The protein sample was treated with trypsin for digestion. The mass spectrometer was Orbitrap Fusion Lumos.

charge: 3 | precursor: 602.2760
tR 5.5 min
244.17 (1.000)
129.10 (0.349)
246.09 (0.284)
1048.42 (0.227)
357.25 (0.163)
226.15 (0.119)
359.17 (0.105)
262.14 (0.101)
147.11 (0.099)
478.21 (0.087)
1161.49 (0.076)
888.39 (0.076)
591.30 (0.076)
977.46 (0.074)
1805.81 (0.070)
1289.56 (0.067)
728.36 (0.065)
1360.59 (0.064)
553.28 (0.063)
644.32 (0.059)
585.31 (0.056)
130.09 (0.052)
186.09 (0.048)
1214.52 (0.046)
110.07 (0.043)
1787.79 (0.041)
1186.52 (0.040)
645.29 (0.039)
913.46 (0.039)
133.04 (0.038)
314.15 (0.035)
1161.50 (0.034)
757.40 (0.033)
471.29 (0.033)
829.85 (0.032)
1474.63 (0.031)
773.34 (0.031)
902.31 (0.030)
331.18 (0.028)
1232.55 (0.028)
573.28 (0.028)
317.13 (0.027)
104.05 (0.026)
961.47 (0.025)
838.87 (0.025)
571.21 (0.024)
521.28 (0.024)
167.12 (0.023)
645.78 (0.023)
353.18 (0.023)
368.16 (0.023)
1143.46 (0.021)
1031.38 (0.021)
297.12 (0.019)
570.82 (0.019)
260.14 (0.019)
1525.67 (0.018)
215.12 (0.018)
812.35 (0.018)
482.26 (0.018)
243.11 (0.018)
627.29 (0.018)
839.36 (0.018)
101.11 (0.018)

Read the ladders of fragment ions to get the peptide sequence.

From precursor m/z 602.2760 and charge 3+, the neutral mass comes to 1803.806 Da.

y-ion ladder, read starting at the C-terminus, from H2O plus a proton (19.018):
y1 147.11: +128.09 = K
y2 262.14: +115.03 = D
y4 478.21: +216.07 = a gap that may be D + T, or E + S (this step gives no order)
y5 591.30: +113.09 = L/I
y6 728.36: +137.06 = H
y7 888.39: +160.03 = C(+57.02)
y8 1048.42: +160.03 = C(+57.02)
y9 1161.50: +113.08 = L/I
y10 1232.55: +71.05 = A
y11 1289.56: +57.01 = G
y12 1360.59: +71.03 = A
y13 1474.63: +114.04 = N
From the last y ion up to MH+: 330.18 = an unresolved gap

b ions in order from the N-terminus, measured from a proton (1.007):
b2 260.14: +259.13 = a gap that may be K + M (this step gives no order)
b3 331.18: +71.04 = A
b 573.28: +242.10 = a gap that may be N + Q (this step gives no order)
b 644.32: +71.04 = A
b 757.40: +113.08 = L/I
b 1214.52: +457.12 = an unresolved gap

So far the sequence reads {259.13}ANAGALC(+57.02)C(+57.02)HL{216.07}DK, with masses in place of the unread parts. Leu and Ile weigh the same, so both are written L.

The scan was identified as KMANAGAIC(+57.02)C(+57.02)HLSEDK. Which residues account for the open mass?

Gap 259.13 -> KM (259.135)
Gap 216.07 -> SE (216.075)
The whole peptide comes to 1803.807 Da, against 1803.806 measured.

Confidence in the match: 99%
Identified fragments:
| m/z | ion |
|---|---|
| 101.11 | a_1 |
| 104.05 | imm(M) |
| 110.07 | imm(H) |
| 129.10 | y_1-H2O |
| 130.09 | y_1-NH3 |
| 133.04 | imm(C(cam)) |
| 147.11 | y_1 |
| 260.14 | b_2 |
| 262.14 | y_2 |
| 314.15 | b_7-NH3++ |
| 317.13 | int. MAN |
| 331.18 | b_3 |
| 478.21 | y_4 |
| 571.21 | int. IC(+57.02)C(+57.02)H |
| 573.28 | b_6 |
| 591.30 | y_5 |
| 627.29 | b_7-NH3 |
| 644.32 | b_7 |
| 645.29 | y_11++ |
| 728.36 | y_6 |
| 757.40 | b_8 |
| 773.34 | y_14++ |
| 829.85 | b_15++ |
| 838.87 | y_15++ |
| 888.39 | y_7 |
| 1031.38 | y_8-NH3 |
| 1048.42 | y_8 |
| 1161.50 | y_9 |
| 1186.52 | a_11 |
| 1214.52 | b_11 |
| 1232.55 | y_10 |
| 1289.56 | y_11 |
| 1360.59 | y_12 |
| 1474.63 | y_13 |
| 1525.67 | b_14-H2O |